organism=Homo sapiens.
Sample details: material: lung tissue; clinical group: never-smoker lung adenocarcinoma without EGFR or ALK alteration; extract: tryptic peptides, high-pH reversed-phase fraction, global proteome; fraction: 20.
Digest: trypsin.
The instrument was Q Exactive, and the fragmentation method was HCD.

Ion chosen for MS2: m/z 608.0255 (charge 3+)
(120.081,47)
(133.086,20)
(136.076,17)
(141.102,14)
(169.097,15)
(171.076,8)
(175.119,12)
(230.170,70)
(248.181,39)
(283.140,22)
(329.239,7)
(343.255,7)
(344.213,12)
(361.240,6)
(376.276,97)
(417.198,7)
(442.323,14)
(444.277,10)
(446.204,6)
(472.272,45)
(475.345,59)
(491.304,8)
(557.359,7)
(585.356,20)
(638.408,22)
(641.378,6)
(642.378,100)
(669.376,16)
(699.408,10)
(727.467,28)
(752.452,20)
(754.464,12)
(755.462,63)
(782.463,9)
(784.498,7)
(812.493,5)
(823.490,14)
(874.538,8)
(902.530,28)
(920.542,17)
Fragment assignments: imm F = 120.08, imm Y = 136.08, int. PA-CO = 141.10, int. PA = 169.10, intact tag = 230.17, int. PAN = 283.14, b1 = 344.21, y1 = 376.28, a2 = 444.28, int. PANY = 446.20, b2 = 472.27, y2 = 475.35, a3 = 557.36, b3 = 585.36, y3 = 638.41, b4 = 642.38, a5 = 727.47, y4 = 752.45, b5 = 755.46, y5 = 823.49, a6 = 874.54, b6 = 902.53, y6 = 920.54
Candidate peptides:
  (+229.16)-NQIGIFPANYVK(+229.16) (confident, 99%)
PTMs: a TMT 6/10/11-plex tag on the N-terminus and a TMT 6/10/11-plex tag on K12; Chemical formula: C80[13C]8H138N18[15N]2O21; Monoisotopic mass: 1821.0554 Da; Error: -0.4 ppm; Share of listed intensity explained: 79%; Source protein: SH3 domain-containing protein 19 (SH3D19, Q5HYK7); Position in protein: 539-550; Organism: Homo sapiens